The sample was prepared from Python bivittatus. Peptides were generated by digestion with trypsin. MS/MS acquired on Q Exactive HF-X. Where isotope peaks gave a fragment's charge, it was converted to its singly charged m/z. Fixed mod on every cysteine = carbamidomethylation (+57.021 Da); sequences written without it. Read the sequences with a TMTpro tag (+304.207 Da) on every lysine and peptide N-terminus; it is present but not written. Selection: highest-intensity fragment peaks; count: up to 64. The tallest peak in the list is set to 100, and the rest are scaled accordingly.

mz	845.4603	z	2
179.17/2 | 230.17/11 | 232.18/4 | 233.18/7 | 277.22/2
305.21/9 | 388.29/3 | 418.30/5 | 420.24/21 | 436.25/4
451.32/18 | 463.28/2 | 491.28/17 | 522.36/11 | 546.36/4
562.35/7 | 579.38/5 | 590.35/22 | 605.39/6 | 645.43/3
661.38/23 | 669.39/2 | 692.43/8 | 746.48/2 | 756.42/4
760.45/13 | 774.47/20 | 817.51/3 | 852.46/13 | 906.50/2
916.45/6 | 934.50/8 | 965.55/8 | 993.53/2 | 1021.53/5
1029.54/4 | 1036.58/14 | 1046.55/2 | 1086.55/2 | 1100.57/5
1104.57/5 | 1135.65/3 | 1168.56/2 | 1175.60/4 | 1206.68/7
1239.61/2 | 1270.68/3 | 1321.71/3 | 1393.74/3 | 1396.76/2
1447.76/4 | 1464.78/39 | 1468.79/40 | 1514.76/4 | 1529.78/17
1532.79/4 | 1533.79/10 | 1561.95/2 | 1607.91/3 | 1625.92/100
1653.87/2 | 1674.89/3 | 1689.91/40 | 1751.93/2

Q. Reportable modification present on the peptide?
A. Yes, the peptide carries oxidation on M8.

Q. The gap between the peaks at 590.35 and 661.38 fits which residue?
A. Taking the difference yields 71.03, in agreement with alanine (A), residue mass 71.04.

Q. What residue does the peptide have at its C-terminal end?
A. K, lysine.

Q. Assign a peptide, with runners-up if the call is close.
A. {"DAVALCSM[Oxidation]AK": 0.99}

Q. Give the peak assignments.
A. y1+ (451.32), y2+ (522.36), y3+ (669.39), y4+ (756.42), y5+ (916.45), y6+ (1029.54), y7+ (1100.57), y9+ (1270.68), b1+ (420.24), b2+ (491.28), b3+ (590.35), b4+ (661.38), b5+ (774.47), b6+ (934.50), b7+ (1021.53), b8+ (1168.56), b9+ (1239.61), y3-CH4SO+ (605.39), y4-CH4SO+ (692.43), y5-CH4SO+ (852.46), y6-CH4SO+ (965.55), y7-CH4SO+ (1036.58), y8-CH4SO+ (1135.65), y9-CH4SO+ (1206.68), b8-CH4SO+ (1104.57), b9-CH4SO+ (1175.60), a2+ (463.28), a3+ (562.35), a5+ (746.48), a6+ (906.50), a7+ (993.53), parent+ (1689.91), cleaved tag (305.21)

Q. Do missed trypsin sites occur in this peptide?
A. Count: 0.

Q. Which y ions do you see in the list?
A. y1, y2, y3, y4, y5, y6, y7 and y9.

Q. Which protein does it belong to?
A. Isobutyryl-CoA dehydrogenase, mitochondrial (ACAD8, A0A9F2NC77), residues 342 to 351.

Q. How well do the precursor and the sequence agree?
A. Since the calculated m/z is 845.4616, the error works out to -1.5 ppm.